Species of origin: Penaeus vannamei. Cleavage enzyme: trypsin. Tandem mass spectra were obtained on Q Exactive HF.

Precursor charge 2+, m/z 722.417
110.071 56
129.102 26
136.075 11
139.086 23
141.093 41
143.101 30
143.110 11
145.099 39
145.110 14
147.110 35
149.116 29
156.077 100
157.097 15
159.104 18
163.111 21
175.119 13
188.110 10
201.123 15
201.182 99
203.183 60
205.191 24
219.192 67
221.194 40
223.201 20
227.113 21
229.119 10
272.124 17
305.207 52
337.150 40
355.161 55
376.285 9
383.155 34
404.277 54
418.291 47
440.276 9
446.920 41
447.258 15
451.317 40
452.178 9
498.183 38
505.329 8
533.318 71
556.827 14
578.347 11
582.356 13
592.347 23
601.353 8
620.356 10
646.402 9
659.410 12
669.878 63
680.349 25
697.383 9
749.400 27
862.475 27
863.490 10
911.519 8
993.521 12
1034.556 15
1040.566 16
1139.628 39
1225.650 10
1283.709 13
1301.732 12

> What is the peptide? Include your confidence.
(itraq8)-VESELMK(itraq8) 99%

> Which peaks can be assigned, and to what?
451.317 = y1; 582.356 = y2; 911.519 = y5; 1040.566 = y6; 404.277 = b1; 533.318 = b2; 620.356 = b3; 749.400 = b4; 862.475 = b5; 993.521 = b6; 447.258 = y5-H2O²⁺; 376.285 = a1; 505.329 = a2

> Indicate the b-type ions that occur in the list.
b1, b2, b3, b4, b5 and b6.

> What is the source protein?
Sodium potassium-transporting ATPase subunit beta (C7M84_008757, A0A3R7M5U5), residues 24 to 30; number of other genes with the same peptide: 1.